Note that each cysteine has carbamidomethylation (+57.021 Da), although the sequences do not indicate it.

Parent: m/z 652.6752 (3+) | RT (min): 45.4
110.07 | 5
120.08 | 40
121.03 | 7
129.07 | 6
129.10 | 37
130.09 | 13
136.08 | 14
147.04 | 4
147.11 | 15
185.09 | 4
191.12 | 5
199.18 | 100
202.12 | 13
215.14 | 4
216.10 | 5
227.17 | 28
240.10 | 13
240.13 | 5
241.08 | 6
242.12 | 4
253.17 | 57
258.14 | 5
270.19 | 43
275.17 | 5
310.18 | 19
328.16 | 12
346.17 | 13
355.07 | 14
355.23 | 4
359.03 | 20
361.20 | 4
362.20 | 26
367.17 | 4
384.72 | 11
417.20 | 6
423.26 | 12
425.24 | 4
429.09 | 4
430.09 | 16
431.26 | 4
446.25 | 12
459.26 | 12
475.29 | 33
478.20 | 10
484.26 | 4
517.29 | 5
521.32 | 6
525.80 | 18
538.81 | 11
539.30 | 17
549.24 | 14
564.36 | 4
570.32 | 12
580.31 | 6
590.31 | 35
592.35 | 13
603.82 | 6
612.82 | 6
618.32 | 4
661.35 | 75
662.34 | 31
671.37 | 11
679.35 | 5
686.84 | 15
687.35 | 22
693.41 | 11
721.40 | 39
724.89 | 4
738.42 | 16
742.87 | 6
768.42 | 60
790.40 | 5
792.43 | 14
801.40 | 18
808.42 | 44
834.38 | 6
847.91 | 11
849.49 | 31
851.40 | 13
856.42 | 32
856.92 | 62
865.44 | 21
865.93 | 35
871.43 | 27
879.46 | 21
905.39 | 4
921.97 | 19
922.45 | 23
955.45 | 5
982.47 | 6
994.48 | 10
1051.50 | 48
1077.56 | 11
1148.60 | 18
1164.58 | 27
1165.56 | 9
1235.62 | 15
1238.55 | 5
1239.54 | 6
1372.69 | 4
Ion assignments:
  147.11 y_1
  275.17 y_2
  362.20 y_3
  475.29 y_4
  590.31 y_5
  661.35 y_6
  808.42 y_7
  879.46 y_8
  994.48 y_9
  1051.50 y_10
  1164.58 y_11
  1235.62 y_12
  618.32 y_12^2
  1372.69 y_13
  686.84 y_13^2
  801.40 y_15^2
  865.44 y_16^2
  921.97 y_17^2
  227.17 b_2
  355.23 b_3
  721.40 b_6
  361.20 b_6^2
  792.43 b_7
  1077.56 b_10
  1148.60 b_11
  129.10 y_1-H2O
  130.09 y_1-NH3
  258.14 y_2-NH3
  790.40 y_7-H2O
  856.42 y_16-H2O^2
  856.92 y_16-NH3^2
  199.18 a_2
  693.41 a_6
  216.10 int(SQ)
  367.17 int(TQH)
  110.07 imm H
  120.08 imm F
  687.35 y_13^2 13C
Call: LLQTQHALGDAFADLSQK
Confidence in the match: confident
Chemical formula: C86H138N24O28
Monoisotopic mass: 1955.0112 Da
Precursor error: -3.8 ppm
Share of listed intensity explained: 53%
Protein match: Arfaptin-2 (ARFIP2, P53365)
Precursor neutral mass: 1955.004 Da

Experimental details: This one is from Homo sapiens. The method of fragmentation was HCD.